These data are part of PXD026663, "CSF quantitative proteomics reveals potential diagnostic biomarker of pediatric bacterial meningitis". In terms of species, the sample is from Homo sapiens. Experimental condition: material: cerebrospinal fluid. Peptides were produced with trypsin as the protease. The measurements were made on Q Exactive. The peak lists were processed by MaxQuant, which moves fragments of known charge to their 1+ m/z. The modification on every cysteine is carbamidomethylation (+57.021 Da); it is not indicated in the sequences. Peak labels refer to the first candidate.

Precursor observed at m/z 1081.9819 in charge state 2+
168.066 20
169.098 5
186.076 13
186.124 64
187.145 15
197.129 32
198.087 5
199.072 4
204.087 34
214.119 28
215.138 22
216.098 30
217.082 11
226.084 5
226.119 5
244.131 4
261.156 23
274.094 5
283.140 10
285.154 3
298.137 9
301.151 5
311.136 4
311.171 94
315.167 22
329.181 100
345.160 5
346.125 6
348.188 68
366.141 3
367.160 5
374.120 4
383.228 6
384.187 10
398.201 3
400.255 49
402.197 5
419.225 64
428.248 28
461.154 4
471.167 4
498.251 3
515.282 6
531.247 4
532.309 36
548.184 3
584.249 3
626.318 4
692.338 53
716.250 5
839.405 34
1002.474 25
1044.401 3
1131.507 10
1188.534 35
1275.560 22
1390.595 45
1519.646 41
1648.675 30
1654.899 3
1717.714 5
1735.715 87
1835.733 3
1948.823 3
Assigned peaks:
ion	m/z
y2	261.156
y3	348.188
y4	419.225
y5	532.309
y6	692.338
y7	839.405
y8	1002.474
y9	1131.507
y10	1188.534
y11	1275.560
y12	1390.595
y13	1519.646
y14	1648.675
y15	1735.715
y17	1948.823
b2	215.138
b3	329.181
b4	428.248
b5	515.282
y2-NH3	244.131
y4-NH3	402.197
y15-H2O	1717.714
b2-H2O	197.129
b3-H2O	311.171
b5-NH3	498.251
b6-H2O	626.318
a2	187.145
a4	400.255
int(NV-CO)	186.124
int(TN-H2O)	198.087
int(SE-H2O)	199.072
int(NV)	214.119
int(TN)	216.098
int(SE)	217.082
int(NVS-H2O)	283.140
int(NVS)	301.151
int(YF)	311.136
int(TNV)	315.167
int(CLA)	345.160
int(SEE)	346.125
int(EED)	374.120
int(SEED)	461.154
int(YFC)	471.167
Call: ITNVSEEDSGEYFCLASNK, probability 0.99
PTMs: only the fixed ones
Monoisotopic mass: 2161.9474 Da
Matched intensity: 88%
Protein match: Neurofascin (NFASC, O94856)
Organism: Homo sapiens
Stretches of unproven order: I1-T2, N18-K19